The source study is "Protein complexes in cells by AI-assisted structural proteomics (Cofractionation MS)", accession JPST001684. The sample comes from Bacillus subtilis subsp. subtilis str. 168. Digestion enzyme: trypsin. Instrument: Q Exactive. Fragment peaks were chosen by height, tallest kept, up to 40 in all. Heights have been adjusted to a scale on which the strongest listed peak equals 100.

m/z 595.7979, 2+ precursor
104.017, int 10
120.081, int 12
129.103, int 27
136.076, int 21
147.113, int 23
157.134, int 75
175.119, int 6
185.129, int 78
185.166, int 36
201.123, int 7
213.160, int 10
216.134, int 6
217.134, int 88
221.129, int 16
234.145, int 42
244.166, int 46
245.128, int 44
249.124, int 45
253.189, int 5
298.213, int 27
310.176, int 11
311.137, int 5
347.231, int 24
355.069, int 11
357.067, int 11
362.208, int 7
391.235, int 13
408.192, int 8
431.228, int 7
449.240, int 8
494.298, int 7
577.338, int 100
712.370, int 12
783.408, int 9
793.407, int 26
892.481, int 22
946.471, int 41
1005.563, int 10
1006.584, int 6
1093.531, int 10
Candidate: PFYAGTYFPK
Estimated confidence: 99%
Mods: none
Calculated monoisotopic mass: 1189.5808 Da
Precursor error: +0.4 ppm
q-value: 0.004
Residues the ladder does not order: G5-Y7
Interpreted peaks: 120.081 is imm F, 129.103 is y1-H2O, 136.076 is imm Y, 147.113 is y1, 217.134 is a2, 244.166 is y2, 245.128 is b2, 391.235 is y3, 408.192 is b3, 712.370 is y6, 783.408 is y7, 946.471 is y8, 1093.531 is y9